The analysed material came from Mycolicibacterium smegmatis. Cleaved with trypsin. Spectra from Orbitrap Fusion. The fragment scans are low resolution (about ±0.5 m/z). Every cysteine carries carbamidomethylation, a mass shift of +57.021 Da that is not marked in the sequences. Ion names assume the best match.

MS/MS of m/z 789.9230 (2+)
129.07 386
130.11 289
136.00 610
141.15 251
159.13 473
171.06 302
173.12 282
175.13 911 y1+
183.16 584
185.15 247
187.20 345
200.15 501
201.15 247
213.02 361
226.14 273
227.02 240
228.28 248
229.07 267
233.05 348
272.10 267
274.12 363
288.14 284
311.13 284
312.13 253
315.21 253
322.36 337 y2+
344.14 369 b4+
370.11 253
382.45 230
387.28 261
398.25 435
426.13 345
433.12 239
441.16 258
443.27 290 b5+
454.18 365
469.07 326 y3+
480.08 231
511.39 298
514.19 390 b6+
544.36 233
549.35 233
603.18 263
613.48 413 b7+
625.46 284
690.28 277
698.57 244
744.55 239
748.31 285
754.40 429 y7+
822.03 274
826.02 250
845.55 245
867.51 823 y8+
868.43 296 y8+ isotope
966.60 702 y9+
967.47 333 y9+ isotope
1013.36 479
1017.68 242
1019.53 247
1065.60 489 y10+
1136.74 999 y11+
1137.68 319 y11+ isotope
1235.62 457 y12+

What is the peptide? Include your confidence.
SGAQVAVVIGGGNFFR
Chance of being right: 99%

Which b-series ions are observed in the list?
b4, b5, b6 and b7.

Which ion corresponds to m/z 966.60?
mz=966.60; ion=y9+; description=the last 9 residues (VIGGGNFFR), charge 1+

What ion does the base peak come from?
m/z 1136.74 is identified as y11+, representing the last 11 residues (AVVIGGGNFFR), charge 1+.

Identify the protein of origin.
Uridylate kinase (pyrH, A0QVD9), residues 54 to 69.